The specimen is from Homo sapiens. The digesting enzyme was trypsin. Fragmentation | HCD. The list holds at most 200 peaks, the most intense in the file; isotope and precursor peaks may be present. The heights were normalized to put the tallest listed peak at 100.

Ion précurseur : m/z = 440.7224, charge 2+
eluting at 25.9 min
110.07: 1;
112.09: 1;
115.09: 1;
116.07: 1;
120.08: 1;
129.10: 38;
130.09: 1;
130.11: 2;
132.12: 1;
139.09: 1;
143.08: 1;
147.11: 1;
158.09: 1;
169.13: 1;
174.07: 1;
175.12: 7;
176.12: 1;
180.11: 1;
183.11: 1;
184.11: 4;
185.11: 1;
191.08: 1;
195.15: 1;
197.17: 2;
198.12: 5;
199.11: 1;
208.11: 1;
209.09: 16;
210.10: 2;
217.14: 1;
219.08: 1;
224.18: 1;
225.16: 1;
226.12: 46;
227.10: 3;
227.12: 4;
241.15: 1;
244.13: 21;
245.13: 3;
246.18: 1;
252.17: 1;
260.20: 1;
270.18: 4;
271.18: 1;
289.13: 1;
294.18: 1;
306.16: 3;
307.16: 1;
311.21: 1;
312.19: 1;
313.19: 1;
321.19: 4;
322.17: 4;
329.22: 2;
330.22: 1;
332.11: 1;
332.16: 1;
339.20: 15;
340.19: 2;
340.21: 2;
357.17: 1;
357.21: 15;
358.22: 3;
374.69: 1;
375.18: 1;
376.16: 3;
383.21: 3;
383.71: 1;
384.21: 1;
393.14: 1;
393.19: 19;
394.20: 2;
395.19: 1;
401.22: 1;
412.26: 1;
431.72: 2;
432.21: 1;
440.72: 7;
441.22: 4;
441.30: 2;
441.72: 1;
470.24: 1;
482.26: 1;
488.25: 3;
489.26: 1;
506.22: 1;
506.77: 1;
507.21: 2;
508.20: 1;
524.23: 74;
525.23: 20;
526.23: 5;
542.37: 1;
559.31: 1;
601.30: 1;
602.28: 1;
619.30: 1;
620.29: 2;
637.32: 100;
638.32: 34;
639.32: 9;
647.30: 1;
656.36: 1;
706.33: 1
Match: DKLMSMR (confidence 0.99)
PTMs: none
Theoretical neutral mass: 879.4306 Da
Precursor mass error: -0.5 ppm
Bonds covered: 6 of 6
Observed mass: 879.430 Da
Order not shown by the fragments: none
Peak annotations: 175.12: y1, 306.16: y2, 393.19: y3, 524.23: y4, 637.32: y5, 383.21: y6²⁺, 244.13: b2, 357.21: b3, 488.25: b4, 706.33: b6, 158.09: y1-NH3, 289.13: y2-NH3, 375.18: y3-H2O, 376.16: y3-NH3, 506.22: y4-H2O, 507.21: y4-NH3, 619.30: y5-H2O, 620.29: y5-NH3, 374.69: y6-NH3²⁺, 226.12: b2-H2O, 227.10: b2-NH3, 339.20: b3-H2O, 340.19: b3-NH3, 470.24: b4-H2O, 329.22: a3, 431.72: prec-H2O²⁺, 440.72: prec²⁺, 191.08: int(MS-CO), 217.14: int(LM-CO), 219.08: int(MS), 245.13: int(LM), 332.16: int(LMS), 112.09: R-NH3 immonium, 176.12: y1 13C, 227.12: b2-H2O 13C, 307.16: y2 13C, 330.22: a3 13C, 340.21: b3-H2O 13C, 358.22: b3 13C, 383.71: y6²⁺ 13C, 384.21: y6²⁺ 13C2, 394.20: y3 13C, 432.21: prec-H2O²⁺ 13C, 441.22: prec²⁺ 13C, 441.72: prec²⁺ 13C2, 489.26: b4 13C, 525.23: y4 13C, 638.32: y5 13C, 639.32: y5 13C2